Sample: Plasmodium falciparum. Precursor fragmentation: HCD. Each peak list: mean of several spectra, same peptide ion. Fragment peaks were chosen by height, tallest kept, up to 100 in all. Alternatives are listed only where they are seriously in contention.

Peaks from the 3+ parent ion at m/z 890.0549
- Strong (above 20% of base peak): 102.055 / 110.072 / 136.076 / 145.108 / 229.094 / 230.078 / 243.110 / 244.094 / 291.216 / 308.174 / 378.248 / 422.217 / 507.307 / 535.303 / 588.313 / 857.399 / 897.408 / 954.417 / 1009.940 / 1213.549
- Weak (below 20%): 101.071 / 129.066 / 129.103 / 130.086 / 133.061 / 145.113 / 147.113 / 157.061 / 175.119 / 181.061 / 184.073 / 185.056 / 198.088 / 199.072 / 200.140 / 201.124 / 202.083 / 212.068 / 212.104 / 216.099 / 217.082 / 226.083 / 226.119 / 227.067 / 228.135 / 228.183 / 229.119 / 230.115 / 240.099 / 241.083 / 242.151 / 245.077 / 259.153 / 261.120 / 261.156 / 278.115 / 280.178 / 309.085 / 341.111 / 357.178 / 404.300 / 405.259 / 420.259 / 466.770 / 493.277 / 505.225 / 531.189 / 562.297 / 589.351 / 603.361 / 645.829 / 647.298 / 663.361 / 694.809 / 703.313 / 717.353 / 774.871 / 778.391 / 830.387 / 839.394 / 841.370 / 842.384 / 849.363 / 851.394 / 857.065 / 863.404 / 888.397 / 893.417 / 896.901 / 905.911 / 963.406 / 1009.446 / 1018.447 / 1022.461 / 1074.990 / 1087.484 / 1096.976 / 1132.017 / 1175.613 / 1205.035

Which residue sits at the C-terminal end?
K, lysine.

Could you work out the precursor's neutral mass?
Using (m/z − 1.00728) × 3, the mass is 2667.143 Da.

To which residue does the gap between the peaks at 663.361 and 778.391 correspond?
The residue matching the gap of 115.030 is aspartate (D), residue mass 115.027.

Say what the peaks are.
| m/z | ion |
|---|---|
| 291.22 | y1 |
| 378.25 | y2 |
| 493.28 | y3 |
| 694.81 | y10++ |
| 308.17 | b1 |
| 422.22 | b2 |
| 535.30 | b3 |
| 663.36 | b4 |
| 778.39 | b5 |
| 893.42 | b6 |
| 1022.46 | b7 |
| 562.30 | y4-H3PO4 |
| 466.77 | y7-H3PO4++ |
| 1175.61 | y9-H3PO4 |
| 588.31 | y9-H3PO4++ |
| 645.83 | y10-H3PO4++ |
| 774.87 | y12-H3PO4++ |
| 839.39 | y13-H3PO4++ |
| 896.90 | y14-H3PO4++ |
| 954.42 | y15-H3PO4++ |
| 1018.45 | y16-H3PO4++ |
| 1074.99 | y17-H3PO4++ |
| 1132.02 | y18-H3PO4++ |
| 1096.98 | b17-H3PO4++ |
| 280.18 | a1 |
| 507.31 | a3 |
| 857.40 | precursor-H3PO4+++ |
| 200.14 | int. NI-CO |
| 202.08 | int. DN-CO |
| 216.10 | int. QD-CO |
| 217.08 | int. DE-CO |
| 227.07 | int. DE-H2O |
| 228.14 | int. NI |
| 230.08 | int. DN |
| 242.15 | int. IQ |
| 244.09 | int. QD |
| 245.08 | int. DE |
| 357.18 | int. IQD |
| 101.07 | immonium Q |
| 102.06 | immonium E |
| 136.08 | immonium Y |
| 145.11 | tag ion |
| 897.41 | y14-H3PO4++ 13C |

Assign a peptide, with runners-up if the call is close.
[+144.1021]-YNIQDDEEEDNETIRS[+79.9663]DSK[+144.1021], 90%; or [+144.1021]-YNIQDDEEEDNET[+79.9663]IRSDSK[+144.1021], 10%
Too few site-determining ions to place the modification firmly.

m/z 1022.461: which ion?
That peak, m/z 1022.461, is b7: the first 7 residues (YNIQDDE), charge 1+.

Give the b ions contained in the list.
b1, b2, b3, b4, b5, b6 and b7.

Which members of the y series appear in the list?
y1, y2, y3 and y10.